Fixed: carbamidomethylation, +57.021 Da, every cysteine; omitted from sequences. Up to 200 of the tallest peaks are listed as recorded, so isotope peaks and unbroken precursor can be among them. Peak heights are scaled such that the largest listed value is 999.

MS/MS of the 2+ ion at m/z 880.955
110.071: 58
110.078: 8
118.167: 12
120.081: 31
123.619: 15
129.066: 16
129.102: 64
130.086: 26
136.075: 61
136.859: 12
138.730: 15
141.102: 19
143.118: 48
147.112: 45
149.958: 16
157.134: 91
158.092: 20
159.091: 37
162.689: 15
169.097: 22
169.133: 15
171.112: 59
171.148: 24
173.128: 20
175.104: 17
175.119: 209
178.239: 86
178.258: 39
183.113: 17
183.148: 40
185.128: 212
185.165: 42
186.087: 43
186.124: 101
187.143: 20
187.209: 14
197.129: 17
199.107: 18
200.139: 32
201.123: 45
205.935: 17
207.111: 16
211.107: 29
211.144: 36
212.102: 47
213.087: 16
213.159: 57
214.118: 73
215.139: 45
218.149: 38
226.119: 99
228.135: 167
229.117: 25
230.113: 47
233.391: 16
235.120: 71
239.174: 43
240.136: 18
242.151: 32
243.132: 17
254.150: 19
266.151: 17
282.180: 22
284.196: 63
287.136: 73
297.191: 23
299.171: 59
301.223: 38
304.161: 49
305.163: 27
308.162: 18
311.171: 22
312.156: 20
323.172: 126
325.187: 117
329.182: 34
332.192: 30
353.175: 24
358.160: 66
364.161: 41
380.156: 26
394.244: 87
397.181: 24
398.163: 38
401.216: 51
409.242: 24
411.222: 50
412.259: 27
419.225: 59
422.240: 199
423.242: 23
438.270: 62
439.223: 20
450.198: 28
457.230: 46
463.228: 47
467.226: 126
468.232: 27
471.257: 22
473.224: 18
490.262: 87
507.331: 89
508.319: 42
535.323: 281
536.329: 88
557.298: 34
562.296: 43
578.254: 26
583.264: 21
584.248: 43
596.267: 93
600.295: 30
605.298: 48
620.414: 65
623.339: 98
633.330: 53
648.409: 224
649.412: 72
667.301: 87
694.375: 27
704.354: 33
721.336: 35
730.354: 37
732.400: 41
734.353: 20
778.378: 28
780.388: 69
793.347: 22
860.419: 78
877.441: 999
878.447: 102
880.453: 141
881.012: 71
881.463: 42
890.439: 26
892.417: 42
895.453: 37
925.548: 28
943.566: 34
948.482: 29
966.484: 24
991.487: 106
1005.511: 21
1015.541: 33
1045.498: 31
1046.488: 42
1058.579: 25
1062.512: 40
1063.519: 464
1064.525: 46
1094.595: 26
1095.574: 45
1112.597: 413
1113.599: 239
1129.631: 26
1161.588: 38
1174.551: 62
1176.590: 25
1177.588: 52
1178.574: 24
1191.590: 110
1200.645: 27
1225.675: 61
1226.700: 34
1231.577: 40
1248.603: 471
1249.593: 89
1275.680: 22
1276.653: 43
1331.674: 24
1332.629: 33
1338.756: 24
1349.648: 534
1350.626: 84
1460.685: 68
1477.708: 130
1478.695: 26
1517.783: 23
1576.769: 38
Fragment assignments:
mz,ion
136.08,immonium Y
143.12,internal AV-CO
157.13,a2
158.09,y1-NH3
159.09,immonium W
171.11,internal AV
175.12,y1
183.15,internal PL-CO
185.13,b2
186.09,internal GQ
200.14,internal VQ-CO
211.14,internal PL
212.10,internal QT-H2O
228.14,internal VQ
230.11,internal QT
282.18,internal PLA
284.20,b3
287.14,y2-NH3
299.17,internal AVQ
304.16,y2
311.17,internal VQT-H2O
329.18,internal VQT
394.24,b4-H2O
411.22,internal PLAE
412.26,b4
439.22,y7(2+)
450.20,y3-NH3
467.23,y3
468.23,y3 13C
578.25,y4-H2O
596.27,y4
667.30,y5
730.35,y12-H2O(2+)
780.39,y6
860.42,y7-NH3
877.44,y7
878.45,y7 13C
1046.49,y8-NH3
1063.52,y8
1064.53,y8 13C
1094.60,b10
1174.55,y9-NH3
1231.58,y10-NH3
1248.60,y10
1332.63,y11-NH3
1349.65,y11
1460.69,y12-NH3
1477.71,y12
1576.77,y13
Peptide: LAVQTGQWPLAEYER
Estimated confidence: very high
Other contenders: none found
Modified residues: none | Molecular formula: C80H121N21O24 | Theoretical neutral mass: 1759.8893 Da | Matched intensity: 45% | Bond coverage: 12 of 14 | Precursor neutral mass: 1759.895 Da

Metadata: This one is from Moorella thermoacetica ATCC 39073. Conditions of this sample: strain: ATCC 39073. Digestion enzyme: trypsin. Setup: Orbitrap Fusion Lumos, HCD.